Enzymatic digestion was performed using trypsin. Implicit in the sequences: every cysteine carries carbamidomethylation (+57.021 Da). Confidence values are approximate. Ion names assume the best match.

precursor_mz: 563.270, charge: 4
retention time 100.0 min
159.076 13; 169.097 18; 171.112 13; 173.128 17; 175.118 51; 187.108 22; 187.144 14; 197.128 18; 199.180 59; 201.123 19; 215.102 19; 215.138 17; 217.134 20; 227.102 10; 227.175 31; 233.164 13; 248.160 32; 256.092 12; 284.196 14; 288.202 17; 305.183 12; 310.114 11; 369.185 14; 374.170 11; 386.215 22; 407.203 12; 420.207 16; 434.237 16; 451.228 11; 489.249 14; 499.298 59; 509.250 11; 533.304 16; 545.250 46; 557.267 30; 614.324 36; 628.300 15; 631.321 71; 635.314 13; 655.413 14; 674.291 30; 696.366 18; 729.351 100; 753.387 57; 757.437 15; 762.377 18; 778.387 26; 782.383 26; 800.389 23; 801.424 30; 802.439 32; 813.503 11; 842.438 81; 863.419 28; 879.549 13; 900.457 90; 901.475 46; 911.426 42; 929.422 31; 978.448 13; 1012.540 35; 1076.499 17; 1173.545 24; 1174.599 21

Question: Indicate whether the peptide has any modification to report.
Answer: No, nothing to report.

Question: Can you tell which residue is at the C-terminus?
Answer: Lysine (K).

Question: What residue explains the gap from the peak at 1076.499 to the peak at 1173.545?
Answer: Observed 97.046, residue mass 97.053, matched to proline (P).

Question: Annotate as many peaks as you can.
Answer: 248.160 y2, 420.207 y4, 557.267 y5, 628.300 y6, 729.351 y7, 800.389 y8, 929.422 y9, 1076.499 y10, 1173.545 y11, 215.102 b2, 782.383 y8-H2O, 911.426 y9-H2O, 187.108 a2, 310.114 int(HGD), 374.170 int(PFE)

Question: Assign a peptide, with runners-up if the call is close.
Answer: VDTGALDKYNPFEATAHGDTK
Conf.: 0.99

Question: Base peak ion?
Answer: m/z 729.351 is identified as y7, representing the last 7 residues (TAHGDTK), charge 1+.

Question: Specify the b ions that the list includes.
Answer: b2.